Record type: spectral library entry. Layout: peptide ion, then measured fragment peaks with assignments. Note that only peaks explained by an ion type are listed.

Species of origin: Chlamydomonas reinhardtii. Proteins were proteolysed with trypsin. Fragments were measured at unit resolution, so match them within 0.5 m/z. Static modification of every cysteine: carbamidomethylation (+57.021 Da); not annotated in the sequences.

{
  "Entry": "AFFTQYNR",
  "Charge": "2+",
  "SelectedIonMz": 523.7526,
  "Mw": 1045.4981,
  "mzs": [191.11, 219.12, 289.18, 366.20, 414.80, 452.24, 467.25, 514.69, 577.25, 580.28, 581.30, 595.27, 596.20, 681.33, 682.32, 758.35, 828.46, 829.43],
  "intensities": [21, 22, 8, 16, 73, 41, 14, 100, 6, 24, 9, 17, 8, 43, 18, 7, 80, 30],
  "label": ["a2", "b2", "y2", "b3", "y6++", "y3", "b4", "p-H2O++", "b5-H2O", "y4", "y4 isotope", "b5", "b5 isotope", "y5", "y5 isotope", "b6", "y6", "y6 isotope"]
}
Est. probability: 99%